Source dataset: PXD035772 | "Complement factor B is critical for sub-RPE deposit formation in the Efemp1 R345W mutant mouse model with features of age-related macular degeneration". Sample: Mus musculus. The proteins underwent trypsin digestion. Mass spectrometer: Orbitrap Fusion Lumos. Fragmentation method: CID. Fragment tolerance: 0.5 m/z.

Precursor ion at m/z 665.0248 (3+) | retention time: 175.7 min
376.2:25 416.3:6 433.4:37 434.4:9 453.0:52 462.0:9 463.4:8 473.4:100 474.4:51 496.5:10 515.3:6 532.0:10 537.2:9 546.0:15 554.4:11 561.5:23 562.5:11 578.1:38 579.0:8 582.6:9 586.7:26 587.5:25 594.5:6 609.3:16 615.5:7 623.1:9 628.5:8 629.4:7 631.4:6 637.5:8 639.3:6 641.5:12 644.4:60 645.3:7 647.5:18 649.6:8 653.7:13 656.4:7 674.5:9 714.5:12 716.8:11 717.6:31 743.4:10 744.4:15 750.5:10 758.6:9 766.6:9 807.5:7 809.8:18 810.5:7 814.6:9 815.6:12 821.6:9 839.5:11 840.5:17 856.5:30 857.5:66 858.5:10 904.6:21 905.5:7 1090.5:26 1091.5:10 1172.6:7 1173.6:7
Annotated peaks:
y1+	376.2
y2+	433.4
y3+	561.5
y4+	674.5
y5+	821.6
b4+	628.5
b6++	462.0
b8+	1172.6
b10++	716.8
b12++	809.8
y2-NH3+	416.3
y4-H2O+	656.4
b5-NH3+	758.6
b6-H2O+	904.6
b6-H2O++	453.0
b7-H2O++	496.5
b8-H2O++	578.1
y2+ 13C	434.4
y3+ 13C	562.5
Likeliest peptide: [TMT6plex]-NNVAFM[Oxidation]SYFLQGK[TMT6plex] (90%)
Mods: a TMT 6/10/11-plex tag on the N-terminus, oxidation on M6 and a TMT 6/10/11-plex tag on K13; Elemental formula: C86[13C]8H143N19[15N]2O24S; Theoretical neutral mass: 1992.0545 Da; Intensity explained: 29%; Backbone bonds with an ion: 7 of 12; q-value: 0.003; Protein: Coatomer subunit beta' (Copb2, O55029); Location: 725-737; Organism: Mus musculus; Precursor neutral mass: 1992.053 Da; Residues the ladder does not order: N1-A4, F5-M6, S7-Y8